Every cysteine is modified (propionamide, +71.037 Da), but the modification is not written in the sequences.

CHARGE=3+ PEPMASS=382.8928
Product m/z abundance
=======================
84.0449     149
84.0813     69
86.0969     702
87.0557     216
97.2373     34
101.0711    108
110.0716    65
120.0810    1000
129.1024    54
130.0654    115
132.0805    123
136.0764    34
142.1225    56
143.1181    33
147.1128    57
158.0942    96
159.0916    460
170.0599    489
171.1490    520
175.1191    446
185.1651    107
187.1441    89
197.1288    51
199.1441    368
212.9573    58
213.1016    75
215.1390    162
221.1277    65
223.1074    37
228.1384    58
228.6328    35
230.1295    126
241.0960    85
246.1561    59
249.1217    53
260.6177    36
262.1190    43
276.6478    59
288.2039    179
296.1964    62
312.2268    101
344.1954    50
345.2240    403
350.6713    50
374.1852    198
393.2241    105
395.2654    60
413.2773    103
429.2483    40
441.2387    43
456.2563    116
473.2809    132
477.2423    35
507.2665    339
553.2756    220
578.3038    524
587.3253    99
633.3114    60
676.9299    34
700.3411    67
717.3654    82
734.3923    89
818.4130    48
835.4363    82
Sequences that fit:
1. VVITFNQGLR, probability 0.99
Modifications: none | Calculated mass: 1145.6557 Da | Precursor mass error: +0.8 ppm | Intensity explained: 58% | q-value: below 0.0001 | Neutral mass: 1145.657 Da
Assignments: Imm-Q-17 84.0449; Imm-L/I 86.0969; Imm-N 87.0557; Imm-Q 101.0711; Imm-F 120.0810; y1-17 158.0942; a2 171.1490; y1 175.1191; int. IT-28 187.1441; int. IT-18 197.1288; b2 199.1441; int. IT 215.1390; int. TF-28 221.1277; y4-17^2+ 228.6328; int. TF 249.1217; int. FN 262.1190; y2 288.2039; b3 312.2268; y3 345.2240; b4-18 395.2654; b4 413.2773; y4-17 456.2563; y4 473.2809; y5 587.3253; y6-17 717.3654; y6 734.3923; y7-17 818.4130; y7 835.4363

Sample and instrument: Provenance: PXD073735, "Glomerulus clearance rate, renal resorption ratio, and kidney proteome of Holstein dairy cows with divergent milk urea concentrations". Organism of origin: Bos taurus. The sample: strain: German Holstein; material: kidney cortex and medulla; medium: total mixed ration, 15% crude protein. Proteins were subjected to digestion with trypsin. The mass spectrometer was Q Exactive HF.